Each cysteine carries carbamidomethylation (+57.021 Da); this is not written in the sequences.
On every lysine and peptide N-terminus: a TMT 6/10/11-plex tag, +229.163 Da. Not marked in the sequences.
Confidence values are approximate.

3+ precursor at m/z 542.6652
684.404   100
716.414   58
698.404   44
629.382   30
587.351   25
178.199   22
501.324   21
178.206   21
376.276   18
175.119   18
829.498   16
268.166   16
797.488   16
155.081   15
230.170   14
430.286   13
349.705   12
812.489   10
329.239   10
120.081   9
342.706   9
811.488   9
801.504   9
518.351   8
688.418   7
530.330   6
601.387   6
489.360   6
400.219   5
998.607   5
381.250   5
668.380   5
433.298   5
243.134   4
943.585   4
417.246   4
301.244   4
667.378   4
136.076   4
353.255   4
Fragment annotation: int(PG) = 155.08; y1 = 175.12; intact tag = 230.17; int(LE) = 243.13; int(IPG) = 268.17; a1 = 301.24; b1 = 329.24; y6^2 = 342.71; int(IIPG) = 381.25; y3-NH3 = 400.22; y3 = 417.25; b2 = 430.29; b3 = 501.32; y4 = 530.33; y5 = 587.35; a4 = 601.39; b4 = 629.38; y6-NH3 = 667.38; y6 = 684.40; a5 = 688.42; b5-H2O = 698.40; b5 = 716.41; y7 = 797.49; a6 = 801.50; b6-H2O = 811.49; b6 = 829.50
Match: VTAQSIIPGILER
Confidence: very strong
Matched intensity: 78%
Bond coverage: 11 of 12
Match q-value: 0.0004
Precursor neutral mass: 1624.974 Da
Order not fixed by the main ion series: L11-E12

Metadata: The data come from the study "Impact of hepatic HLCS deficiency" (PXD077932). Taxonomy: Mus musculus. Experimental condition: run type: fraction series; material: liver; genotype: Hlcs floxed; time: 24 h fasted; tmt mix: eGFP-injected control and iCre-injected Hlcs liver knockout; fraction: 9. Proteolysis was carried out with trypsin. Instrument = Orbitrap Fusion Lumos; fragmentation = HCD.